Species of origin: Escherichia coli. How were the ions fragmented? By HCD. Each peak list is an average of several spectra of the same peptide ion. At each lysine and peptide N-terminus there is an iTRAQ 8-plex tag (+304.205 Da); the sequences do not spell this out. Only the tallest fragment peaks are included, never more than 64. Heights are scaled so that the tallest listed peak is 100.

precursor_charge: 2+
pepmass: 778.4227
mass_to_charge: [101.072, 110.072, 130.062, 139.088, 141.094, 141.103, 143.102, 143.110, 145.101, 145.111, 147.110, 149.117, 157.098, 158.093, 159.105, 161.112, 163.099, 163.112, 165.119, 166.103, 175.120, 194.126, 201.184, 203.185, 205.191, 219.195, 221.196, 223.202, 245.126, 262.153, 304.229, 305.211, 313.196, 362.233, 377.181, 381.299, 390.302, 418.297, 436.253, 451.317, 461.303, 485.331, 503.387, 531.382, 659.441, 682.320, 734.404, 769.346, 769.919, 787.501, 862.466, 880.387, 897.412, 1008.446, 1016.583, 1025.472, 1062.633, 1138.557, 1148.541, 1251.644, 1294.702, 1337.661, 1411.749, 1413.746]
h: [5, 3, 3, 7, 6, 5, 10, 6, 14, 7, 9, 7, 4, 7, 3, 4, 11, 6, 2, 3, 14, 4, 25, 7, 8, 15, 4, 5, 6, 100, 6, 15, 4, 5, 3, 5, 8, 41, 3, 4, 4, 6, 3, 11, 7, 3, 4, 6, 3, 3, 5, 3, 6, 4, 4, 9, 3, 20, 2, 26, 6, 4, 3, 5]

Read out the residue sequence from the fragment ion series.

For precursor m/z 778.4227 and charge 2+: neutral mass 1554.831 Da.

The y ions, taken from the C-terminus, build up from water plus a proton (19.018):
y1 175.120: +156.102 = R
y2 262.153: +87.033 = S
y3 377.181: +115.028 = D
y ion 682.320: +305.139 = an unread stretch
y ion 769.346: +87.026 = S
y ion 897.412: +128.066 = Q
y ion 1025.472: +128.060 = Q
y ion 1138.557: +113.085 = L/I
Difference between MH+ and the last y ion: 417.28 = L/I with the terminal +304.21

b series, N-terminal residue first, counted from a proton (1.007):
b1 418.297: +417.290 = L/I with the terminal +304.21
b2 531.382: +113.085 = L/I
b3 659.441: +128.059 = Q
b4 787.501: +128.060 = Q
b ion 1294.702: +507.201 = an unread stretch
Taking water and the last b ion from MH+ leaves 243.13 = possibly R + S (order not shown)

Combined: LLQQS<305.139>DSR. These steps give only the mass of each gap. I and L are not distinguished.

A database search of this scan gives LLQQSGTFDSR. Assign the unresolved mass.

305.139 = GTF (calculated 305.138)
Its calculated mass is 1554.831 Da, and the precursor gives 1554.831.

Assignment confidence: confident, 99%
Peaks accounted for: {"262.15": "y2", "418.30": "b1", "1138.56": "y10", "305.21": "cleaved tag", "175.12": "y1", "531.38": "b2", "1025.47": "y9", "390.30": "a1", "659.44": "b3", "158.09": "y1-NH3", "1294.70": "b9", "245.13": "y2-NH3", "769.35": "y7", "897.41": "y8", "101.07": "immonium Q", "1008.45": "y9-NH3", "682.32": "y6", "503.39": "a2", "787.50": "b4", "377.18": "y3", "880.39": "y8-NH3", "769.92": "precursor-NH3^2"}